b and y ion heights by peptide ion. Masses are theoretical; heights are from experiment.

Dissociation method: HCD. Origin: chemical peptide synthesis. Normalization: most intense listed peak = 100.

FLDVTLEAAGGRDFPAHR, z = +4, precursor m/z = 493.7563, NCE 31
    175.119	16 "y1"
    240.638	5 "y4++"
    261.160	16 "b2"
    300.160	2 "y7+++"
    312.178	2 "y2"
    314.172	5 "y5++"
    361.853	4 "y10+++"
    376.187	19 "b3"
    383.215	8 "y3"
    466.241	7 "y13+++"
    475.255	3 "b4"
    478.246	3 "y8++"
    480.268	12 "y4"
    506.757	50 "y9++"
    542.276	63 "y10++"
    576.303	13 "b5"
    577.794	100 "y11++"
    627.336	12 "y5"
    642.316	100 "y12++"
    689.387	4 "b6"
    698.858	45 "y13++"
    749.381	69 "y14++"
    798.916	6 "y15++"
    818.429	4 "b7"
    856.429	6 "y16++"

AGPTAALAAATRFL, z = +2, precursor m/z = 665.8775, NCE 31
    129.066	2 "b2"
    226.119	7 "b3"
    279.170	9 "y2"
    327.166	13 "b4"
    398.203	22 "b5"
    435.271	10 "y3"
    469.241	25 "b6"
    526.796	4 "b12++"
    536.319	20 "y4"
    582.325	21 "b7"
    601.848	16 "y12++"
    607.356	37 "y5"
    653.362	12 "b8"
    678.393	64 "y6"
    724.399	7 "b9"
    749.430	100 "y7"
    862.515	75 "y8"
    933.552	87 "y9"
    1004.589	37 "y10"
    1052.585	9 "b12"
    1105.636	10 "y11"

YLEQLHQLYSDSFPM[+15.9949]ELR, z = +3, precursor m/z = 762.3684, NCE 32
    175.119	10 "y1"
    277.155	29 "b2"
    288.203	18 "y2"
    331.171	51 "y5++"
    404.705	6 "y6++"
    406.197	6 "b3"
    417.246	7 "y3"
    448.221	2 "y7++"
    456.732	8 "b7++"
    513.274	4 "b8++"
    534.256	3 "b4"
    564.281	8 "y4"
    638.322	2 "b10++"
    647.340	4 "b5"
    661.334	100 "y5"
    695.836	2 "b11++"
    739.352	2 "b12++"
    784.399	10 "b6"
    808.402	12 "y6"
    819.883	6 "y13++"
    876.425	1 "y14++"
    895.434	20 "y7"
    912.457	25 "b7"
    1004.975	6 "y16++"
    1010.461	10 "y8"
    1025.542	24 "b8"
    1061.517	4 "y17++"
    1097.493	23 "y9"
    1188.605	9 "b9"
    1260.557	10 "y10"
    1275.637	2 "b10"
    1373.641	6 "y11"
    1390.664	3 "b11"
    1477.696	4 "b12"
    1501.699	4 "y12"

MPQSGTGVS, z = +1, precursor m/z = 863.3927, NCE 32
    229.101	23 "b2"
    357.159	100 "b3"
    444.191	60 "b4"
    501.213	31 "b5"
    507.241	17 "y6"
    602.260	29 "b6"
    635.299	11 "y7"
    659.282	42 "b7"
    732.352	76 "y8"
    758.350	62 "b8"

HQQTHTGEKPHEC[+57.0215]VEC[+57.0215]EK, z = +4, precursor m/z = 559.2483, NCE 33
    147.113	52 "y1"
    266.125	43 "b2"
    276.155	17 "y2"
    316.649	81 "b5++"
    367.172	50 "b6++"
    394.183	19 "b3"
    427.874	26 "b11+++"
    436.186	38 "y3"
    470.888	17 "b12+++"
    495.231	40 "b4"
    524.232	24 "b13+++"
    534.901	17 "y13+++"
    557.255	40 "b14+++"
    565.229	29 "y4"
    580.587	19 "y14+++"
    594.245	45 "y9++"
    600.269	40 "b15+++"
    632.290	36 "b5"
    641.308	17 "b11++"
    653.613	21 "b16+++"
    656.956	19 "y16+++"
    658.292	33 "y10++"
    664.297	31 "y5"
    699.642	19 "y17+++"
    751.324	76 "y12++"
    801.848	100 "y13++"
    824.328	33 "y6"
    870.377	19 "y14++"
    899.900	21 "b15++"
    953.370	48 "y7"
    1090.429	21 "y8"
    1187.482	43 "y9"

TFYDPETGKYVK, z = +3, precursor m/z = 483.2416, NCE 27
    147.113	4 "y1"
    249.123	15 "b2"
    348.208	1 "y6++"
    409.245	1 "y3"
    461.256	100 "y8++"
    518.769	18 "y9++"
    527.214	2 "b4"
    594.361	3 "y5"
    600.301	45 "y10++"
    673.835	9 "y11++"
    695.409	9 "y6"
    824.451	3 "y7"
    921.504	21 "y8"
    1036.531	3 "y9"

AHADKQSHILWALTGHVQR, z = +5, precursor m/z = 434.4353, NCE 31
    175.119	18 "y1"
    209.103	100 "b2"
    262.135	2 "b5++"
    270.156	51 "y4++"
    280.140	20 "b3"
    292.475	4 "b8+++"
    298.667	38 "y5++"
    303.178	26 "y2"
    349.191	87 "y6++"
    395.167	11 "b4"
    402.246	57 "y3"
    405.733	47 "y7++"
    429.891	4 "b11+++"
    438.210	60 "b8++"
    441.251	42 "y8++"
    494.752	57 "b9++"
    523.262	6 "b5"
    534.291	16 "y9++"
    539.305	23 "y4"
    551.294	29 "b10++"
    590.833	3 "y10++"
    596.326	67 "y5"
    630.343	6 "y16+++"
    644.333	7 "b11++"
    651.321	1 "b6"
    679.852	6 "b12++"
    697.374	88 "y6"
    810.458	27 "y7"
    823.450	2 "y14++"
    875.412	6 "b8"
    881.495	24 "y8"
    988.496	1 "b9"
    1067.574	2 "y9"